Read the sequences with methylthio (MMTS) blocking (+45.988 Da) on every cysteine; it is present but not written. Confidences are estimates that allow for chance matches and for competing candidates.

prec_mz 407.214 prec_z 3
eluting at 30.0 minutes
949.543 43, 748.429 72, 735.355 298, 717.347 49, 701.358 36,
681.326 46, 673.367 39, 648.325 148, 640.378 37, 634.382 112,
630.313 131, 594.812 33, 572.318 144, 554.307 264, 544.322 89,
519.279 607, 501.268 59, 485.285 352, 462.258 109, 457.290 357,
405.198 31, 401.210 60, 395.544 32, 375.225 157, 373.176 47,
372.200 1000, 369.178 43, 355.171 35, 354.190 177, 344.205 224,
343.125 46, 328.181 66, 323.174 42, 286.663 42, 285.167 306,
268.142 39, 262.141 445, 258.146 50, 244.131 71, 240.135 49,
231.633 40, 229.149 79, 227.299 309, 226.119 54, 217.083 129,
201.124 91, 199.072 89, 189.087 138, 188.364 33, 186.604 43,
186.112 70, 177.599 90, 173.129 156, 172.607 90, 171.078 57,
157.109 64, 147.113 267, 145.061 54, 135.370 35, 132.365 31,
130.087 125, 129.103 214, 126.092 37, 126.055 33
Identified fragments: y1-H2O 129.103; y1-NH3 130.087; internal GS 145.061; y1 147.113; internal SL-CO 173.129; b3-H2O²⁺ 177.599; b3²⁺ 186.604; internal SE-CO 189.087; internal SE-H2O 199.072; internal SL 201.124; internal SE 217.083; y4²⁺ 231.633; internal GSL-H2O 240.135; y2-H2O 244.131; internal GSL 258.146; y2 262.141; b2-NH3 268.142; b2 285.167; b5²⁺ 286.663; a3 344.205; b3-H2O 354.190; b3-NH3 355.171; b3 372.200; internal GSLD 373.176; y3 375.225; parent-H2O³⁺ 401.210; a4 457.290; y4 462.258; b4 485.285; y5-H2O 501.268; y5 519.279; a5 544.322; b5-H2O 554.307; b5 572.318; y6-H2O 630.313; y6 648.325; a6 673.367; b6 701.358; y7-H2O 717.347; y7 735.355
Hits:
#1 RQSLSEGSLDK - near certain, 99%
Modifications: none; Chemical formula: C49H86N16O20; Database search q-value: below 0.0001; Neutral mass: 1218.620 Da; Peptide ends: one end was not made by the enzyme; Residues the ladder does not order: R1-Q2

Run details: This one is from Arabidopsis thaliana. Sample details: strain: Col-0; material: seedlings, 7-day-old; extract: streptavidin pull-down of biotinylated proteins, on-bead trypsin digest. The protease here was trypsin. Fragmentation: HCD; instrument: Orbitrap Exploris 480.